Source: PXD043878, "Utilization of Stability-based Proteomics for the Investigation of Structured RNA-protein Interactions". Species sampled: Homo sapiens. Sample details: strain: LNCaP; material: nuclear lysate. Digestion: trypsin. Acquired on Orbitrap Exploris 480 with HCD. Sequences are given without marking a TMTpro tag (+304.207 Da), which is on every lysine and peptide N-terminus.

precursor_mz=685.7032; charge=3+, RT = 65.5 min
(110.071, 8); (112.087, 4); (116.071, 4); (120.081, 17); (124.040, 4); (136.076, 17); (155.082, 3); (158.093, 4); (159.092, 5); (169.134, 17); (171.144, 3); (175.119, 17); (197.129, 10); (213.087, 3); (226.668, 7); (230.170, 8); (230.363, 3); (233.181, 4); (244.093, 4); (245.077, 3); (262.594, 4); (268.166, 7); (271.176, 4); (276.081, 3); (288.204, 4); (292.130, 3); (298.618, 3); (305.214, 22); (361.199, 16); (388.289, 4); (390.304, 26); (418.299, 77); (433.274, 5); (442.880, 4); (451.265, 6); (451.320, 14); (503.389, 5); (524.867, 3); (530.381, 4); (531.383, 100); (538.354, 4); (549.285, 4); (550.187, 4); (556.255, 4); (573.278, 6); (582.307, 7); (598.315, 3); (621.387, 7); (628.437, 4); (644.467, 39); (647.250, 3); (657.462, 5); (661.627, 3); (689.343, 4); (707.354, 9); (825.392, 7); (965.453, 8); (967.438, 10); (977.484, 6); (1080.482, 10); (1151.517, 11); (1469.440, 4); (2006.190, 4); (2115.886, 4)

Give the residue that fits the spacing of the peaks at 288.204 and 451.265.
Observed difference: 163.061. Matching residue: tyrosine (Y). Residue mass: 163.063.

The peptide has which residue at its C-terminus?
Arginine, i.e. R.

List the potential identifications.
LLIPVADGM(ox)NEMYLR
Confidence: almost certain

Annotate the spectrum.
175.119 is y1 | 288.204 is y2 | 451.265 is y3 | 582.307 is y4 | 825.392 is y6 | 418.299 is b1 | 531.383 is b2 | 644.467 is b3 | 158.093 is y1-NH3 | 271.176 is y2-NH3 | 965.453 is y8-CH4SO | 1080.482 is y9-CH4SO | 1151.517 is y10-CH4SO | 390.304 is a1 | 503.389 is a2 | 169.134 is int(PV-CO) | 197.129 is int(PV) | 244.093 is int(NE) | 268.166 is int(PVA) | 112.087 is immonium R-NH3 | 136.076 is immonium Y | 305.214 is whole tag

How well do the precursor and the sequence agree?
Error +0.6 ppm vs. calculated m/z 685.7028.

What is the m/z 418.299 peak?
What appears at m/z 418.299 is b1, namely the first residue (L), charge 1+.

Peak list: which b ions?
b1, b2 and b3.

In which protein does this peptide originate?
Fermitin family homolog 1 (FERMT1, Q9BQL6), residues 440 to 454.